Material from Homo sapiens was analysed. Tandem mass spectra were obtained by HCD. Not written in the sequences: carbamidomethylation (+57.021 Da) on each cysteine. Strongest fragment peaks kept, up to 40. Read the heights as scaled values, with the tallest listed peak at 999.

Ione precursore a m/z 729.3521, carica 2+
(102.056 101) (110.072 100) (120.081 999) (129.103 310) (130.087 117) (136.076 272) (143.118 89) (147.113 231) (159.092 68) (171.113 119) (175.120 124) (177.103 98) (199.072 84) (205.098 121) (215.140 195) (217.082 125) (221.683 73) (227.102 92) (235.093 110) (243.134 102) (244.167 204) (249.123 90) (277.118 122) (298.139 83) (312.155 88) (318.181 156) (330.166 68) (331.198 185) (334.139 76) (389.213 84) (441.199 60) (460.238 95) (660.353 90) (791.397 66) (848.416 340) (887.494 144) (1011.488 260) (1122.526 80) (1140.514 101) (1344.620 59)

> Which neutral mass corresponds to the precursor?
Neutral mass = 2 × (m/z − 1.00728) = 1456.690 Da.

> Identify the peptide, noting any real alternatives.
LGFEYGMSIESPK
How sure: near certain, 99%

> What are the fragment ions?
147.113 [y1], 244.167 [y2], 331.198 [y3], 460.238 [y4], 660.353 [y6], 791.397 [y7], 848.416 [y8], 1011.488 [y9], 1140.514 [y10], 1344.620 [y12], 171.113 [b2], 318.181 [b3], 129.103 [y1-H2O], 130.087 [y1-NH3], 1122.526 [y10-H2O], 143.118 [a2], 177.103 [internal GF-CO], 199.072 [internal ES-H2O], 205.098 [internal GF], 215.140 [internal IE-CO], 217.082 [internal ES], 243.134 [internal IE], 249.123 [internal FE-CO], 277.118 [internal FE], 312.155 [internal SIE-H2O], 330.166 [internal SIE], 334.139 [internal GFE], 102.056 [immonium E], 120.081 [immonium F], 136.076 [immonium Y]

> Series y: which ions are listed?
y1, y2, y3, y4, y6, y7, y8, y9, y10 and y12.

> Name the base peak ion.
That peak, m/z 120.081, is immonium F: the immonium ion of phenylalanine.